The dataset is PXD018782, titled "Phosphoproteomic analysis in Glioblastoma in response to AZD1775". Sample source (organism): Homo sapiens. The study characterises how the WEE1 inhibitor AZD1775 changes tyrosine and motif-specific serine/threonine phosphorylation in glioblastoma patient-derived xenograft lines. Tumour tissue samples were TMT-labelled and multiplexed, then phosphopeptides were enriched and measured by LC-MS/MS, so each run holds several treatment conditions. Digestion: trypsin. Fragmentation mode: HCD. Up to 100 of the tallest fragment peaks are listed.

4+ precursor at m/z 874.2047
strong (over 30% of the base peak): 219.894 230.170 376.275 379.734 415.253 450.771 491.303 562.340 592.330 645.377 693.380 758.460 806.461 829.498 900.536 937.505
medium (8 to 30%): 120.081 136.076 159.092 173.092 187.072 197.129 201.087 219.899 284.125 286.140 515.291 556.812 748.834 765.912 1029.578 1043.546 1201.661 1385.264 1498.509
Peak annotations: 376.275 y1 +K(tmt) | 491.303 y2 +D | 562.340 y3 +A | 693.380 y4 +M | 806.461 y5 +L | 937.505 y6 +M | 645.377 b4 | 758.460 b5 +L | 829.498 b6 +A | 900.536 b7 +A | 1029.578 b8 +E | 1201.661 b10 +TA | 173.092 int(TA) | 187.072 int(GE) | 201.087 int(AE) | 286.140 int(GEV) | 159.092 immonium W | 230.170 tag ion
Candidate peptides:
- (tmt)-STNLLAAETASLEEQLQGWGEVMLMADK(tmt) 90%
Mass error: +0.3 ppm